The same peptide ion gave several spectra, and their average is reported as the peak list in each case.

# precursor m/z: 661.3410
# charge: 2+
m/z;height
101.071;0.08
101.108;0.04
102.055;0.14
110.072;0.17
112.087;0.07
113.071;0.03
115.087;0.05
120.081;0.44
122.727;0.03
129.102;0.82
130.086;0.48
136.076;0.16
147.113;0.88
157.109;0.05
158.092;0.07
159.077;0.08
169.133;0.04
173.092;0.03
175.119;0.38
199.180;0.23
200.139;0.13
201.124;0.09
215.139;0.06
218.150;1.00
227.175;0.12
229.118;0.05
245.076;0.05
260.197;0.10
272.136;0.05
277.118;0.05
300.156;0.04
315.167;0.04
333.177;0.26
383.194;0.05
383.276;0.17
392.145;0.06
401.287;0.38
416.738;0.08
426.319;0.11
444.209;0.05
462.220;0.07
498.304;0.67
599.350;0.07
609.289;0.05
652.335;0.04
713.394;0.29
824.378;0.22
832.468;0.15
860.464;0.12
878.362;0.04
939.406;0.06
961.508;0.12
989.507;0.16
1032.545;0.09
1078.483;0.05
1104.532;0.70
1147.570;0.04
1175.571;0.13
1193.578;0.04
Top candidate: IIRN[Deamidated]TNFEDAK 0.99
Theoretical neutral mass: 1320.6674 Da; Explained intensity: 79%; Bonds covered: 9 of 10; Protein: Phosphoenolpyruvate-protein phosphotransferase (ptsI, P08839); Taxon: Escherichia coli; Order not shown by the fragments: none
Peaks accounted for: 147.113 [y1+ +K], 218.150 [y2+ +A], 333.177 [y3+ +D], 462.220 [y4+ +E], 609.289 [y5+ +F], 824.378 [y7+ +TN], 939.406 [y8+ +N[Deamidated]], 227.175 [b2+ +II], 383.276 [b3+ +R], 498.304 [b4+ +N[Deamidated]], 599.350 [b5+ +T], 713.394 [b6+ +N], 860.464 [b7+ +F], 989.507 [b8+ +E], 1104.532 [b9+ +D], 1175.571 [b10+ +A], 129.102 [y1-H2O+], 130.086 [y1-NH3+], 200.139 [y2-H2O+], 201.124 [y2-NH3+], 315.167 [y3-H2O+], 444.209 [y4-H2O+], 1078.483 [y9-NH3+], 199.180 [a2+], 832.468 [a7+], 961.508 [a8+], 1147.570 [a10+], 652.335 [p-H2O++], 245.076 [internal ED], 272.136 [internal RN[Deamidated]], 277.118 [internal FE], 392.145 [internal FED], 101.108 [K immonium], 102.055 [E immonium], 112.087 [R-NH3 immonium], 120.081 [F immonium]

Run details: The sample was prepared from Escherichia coli. Fragmentation type: HCD.